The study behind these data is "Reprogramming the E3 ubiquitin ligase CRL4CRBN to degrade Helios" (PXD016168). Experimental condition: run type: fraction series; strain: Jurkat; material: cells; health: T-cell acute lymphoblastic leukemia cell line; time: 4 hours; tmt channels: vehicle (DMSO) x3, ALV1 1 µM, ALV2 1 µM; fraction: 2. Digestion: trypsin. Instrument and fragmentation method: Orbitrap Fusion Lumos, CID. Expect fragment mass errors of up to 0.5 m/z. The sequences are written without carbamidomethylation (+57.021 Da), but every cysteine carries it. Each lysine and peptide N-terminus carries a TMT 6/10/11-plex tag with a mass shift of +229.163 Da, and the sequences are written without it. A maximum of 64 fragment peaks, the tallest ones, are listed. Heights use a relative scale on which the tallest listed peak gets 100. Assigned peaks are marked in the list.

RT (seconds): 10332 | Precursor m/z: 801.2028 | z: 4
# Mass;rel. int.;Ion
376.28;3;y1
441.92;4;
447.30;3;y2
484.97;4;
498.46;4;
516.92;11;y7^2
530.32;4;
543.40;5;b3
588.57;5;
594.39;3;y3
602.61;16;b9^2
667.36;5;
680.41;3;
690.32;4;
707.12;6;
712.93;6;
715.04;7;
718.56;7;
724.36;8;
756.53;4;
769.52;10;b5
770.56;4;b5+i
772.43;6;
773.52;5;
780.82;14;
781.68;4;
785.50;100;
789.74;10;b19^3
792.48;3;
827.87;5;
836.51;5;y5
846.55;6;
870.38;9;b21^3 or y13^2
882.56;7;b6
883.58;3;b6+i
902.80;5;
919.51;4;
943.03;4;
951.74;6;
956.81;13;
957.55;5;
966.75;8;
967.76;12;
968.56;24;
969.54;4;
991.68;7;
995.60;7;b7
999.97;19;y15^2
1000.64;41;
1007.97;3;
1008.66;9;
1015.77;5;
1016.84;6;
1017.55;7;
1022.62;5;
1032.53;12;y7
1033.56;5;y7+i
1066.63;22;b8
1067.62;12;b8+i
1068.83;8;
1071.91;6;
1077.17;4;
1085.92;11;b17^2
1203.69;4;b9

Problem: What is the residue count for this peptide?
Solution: It has 24 residues.

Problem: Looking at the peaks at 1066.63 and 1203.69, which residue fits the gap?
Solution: A residue mass of 137.06, that of histidine (H), matches the observed gap of 137.06.

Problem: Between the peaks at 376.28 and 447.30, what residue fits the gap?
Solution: The interval measures 71.02 and matches alanine (A), residue mass 71.04.

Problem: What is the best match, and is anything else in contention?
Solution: ISIPELLAHPYVQIQTHPVNQM(ox)AK
ID confidence: 99%

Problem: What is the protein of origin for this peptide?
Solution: Dual specificity protein kinase TTK (TTK, P33981), residues 780 to 803.

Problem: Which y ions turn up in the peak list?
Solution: y1, y2, y3, y5, y7 and y15.

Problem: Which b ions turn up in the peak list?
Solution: b3, b5, b6, b7, b8, b9, b17 and b19.